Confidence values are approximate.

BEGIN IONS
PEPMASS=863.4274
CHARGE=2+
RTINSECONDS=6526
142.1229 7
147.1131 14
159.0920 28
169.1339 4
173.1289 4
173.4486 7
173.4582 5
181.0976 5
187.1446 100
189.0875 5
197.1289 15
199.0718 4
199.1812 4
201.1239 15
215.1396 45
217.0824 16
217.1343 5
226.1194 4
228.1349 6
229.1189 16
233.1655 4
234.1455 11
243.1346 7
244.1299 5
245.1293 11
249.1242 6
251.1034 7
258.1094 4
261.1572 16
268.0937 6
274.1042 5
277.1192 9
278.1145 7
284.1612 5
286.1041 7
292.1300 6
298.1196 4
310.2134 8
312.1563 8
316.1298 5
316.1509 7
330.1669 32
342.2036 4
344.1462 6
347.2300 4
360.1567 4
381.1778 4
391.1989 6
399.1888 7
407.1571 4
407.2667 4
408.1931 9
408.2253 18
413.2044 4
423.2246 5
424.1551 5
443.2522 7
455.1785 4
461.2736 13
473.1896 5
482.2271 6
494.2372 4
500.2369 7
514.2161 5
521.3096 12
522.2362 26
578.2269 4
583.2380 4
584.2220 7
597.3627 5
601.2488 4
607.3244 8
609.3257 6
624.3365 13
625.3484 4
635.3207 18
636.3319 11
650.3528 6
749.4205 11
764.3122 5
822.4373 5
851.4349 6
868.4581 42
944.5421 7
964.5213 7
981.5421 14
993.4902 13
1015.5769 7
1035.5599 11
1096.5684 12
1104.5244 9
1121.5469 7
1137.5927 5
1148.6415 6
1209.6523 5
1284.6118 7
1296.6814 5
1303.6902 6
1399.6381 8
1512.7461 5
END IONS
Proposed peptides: {"FDWEIATFINRGEK": 0.85, "something unlisted": 0.15}
Modified residues: none
Formula: C80H116N20O23
Precursor error: -6.9 ppm
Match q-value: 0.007
From protein: Uncharacterized protein (HMPREF0397_0616, D5RBN1)
Order not fixed by the main ion series: F1-E4, T7-E13
Annotation: {"imm(W)": 159.0920, "y1": 147.1131, "y9": 1035.5599, "y8": 964.5213, "y3-NH3": 316.1509, "y10": 1148.6415, "b4": 578.2269}
Likely also present: TLDTSIDLPFYNISK (2+, m/z 863.95): b2 215.1396, y2 234.1455, b3 330.1669, y3 347.2300, y4 461.2736, y5 624.3365, y7 868.4581, y8 981.5421, y9 1096.5684, y10 1209.6523, y11 1296.6814

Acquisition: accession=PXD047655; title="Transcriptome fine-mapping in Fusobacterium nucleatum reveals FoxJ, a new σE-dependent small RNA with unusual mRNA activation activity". Sample: Fusobacterium nucleatum subsp. nucleatum ATCC 23726. Sample details: strain: ATCC 23726; material: cells; genome: NZ_CP028109.1. The protein sample was treated with trypsin for digestion. Instrument used: Orbitrap Fusion. Fragmentation used: HCD.